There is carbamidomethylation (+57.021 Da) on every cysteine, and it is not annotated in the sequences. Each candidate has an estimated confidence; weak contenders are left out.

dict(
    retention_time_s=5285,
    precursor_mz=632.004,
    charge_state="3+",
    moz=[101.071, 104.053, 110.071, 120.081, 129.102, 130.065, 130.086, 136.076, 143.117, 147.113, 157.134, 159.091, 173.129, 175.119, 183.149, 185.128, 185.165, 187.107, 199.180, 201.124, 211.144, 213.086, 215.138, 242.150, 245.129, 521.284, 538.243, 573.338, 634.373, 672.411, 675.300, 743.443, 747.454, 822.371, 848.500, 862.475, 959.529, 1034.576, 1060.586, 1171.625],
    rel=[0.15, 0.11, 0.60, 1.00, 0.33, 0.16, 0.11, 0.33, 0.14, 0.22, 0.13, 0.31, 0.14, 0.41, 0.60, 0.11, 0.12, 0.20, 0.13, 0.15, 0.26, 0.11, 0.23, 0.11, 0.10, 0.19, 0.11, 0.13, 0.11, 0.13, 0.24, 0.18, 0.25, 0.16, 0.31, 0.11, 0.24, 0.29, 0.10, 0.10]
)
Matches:
- [Formyl]-QIMHHFIPDLLFAQR [65%]
Observed mass: 1892.990 Da
Annotation: 101.071 -> imm. Q, 104.053 -> imm. M, 110.071 -> imm. H, 120.081 -> imm. F, 175.119 -> y1+, 183.149 -> int(IP-CO), 211.144 -> int(IP), 213.086 -> int(PD), 242.150 -> a2+, 521.284 -> y4+, 538.243 -> b4+, 634.373 -> y5+, 675.300 -> b5+, 747.454 -> y6+, 822.371 -> b6+, 862.475 -> y7+, 959.529 -> y8+

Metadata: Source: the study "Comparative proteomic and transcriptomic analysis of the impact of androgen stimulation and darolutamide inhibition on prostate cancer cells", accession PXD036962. In terms of species, the sample is from Homo sapiens. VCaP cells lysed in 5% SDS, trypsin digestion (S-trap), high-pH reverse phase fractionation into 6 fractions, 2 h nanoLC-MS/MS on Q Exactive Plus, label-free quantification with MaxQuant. Sample details: strain: VCaP; material: prostate cancer cell line. The proteins were cleaved with trypsin. MS/MS on Q Exactive Plus, fragmentation by HCD.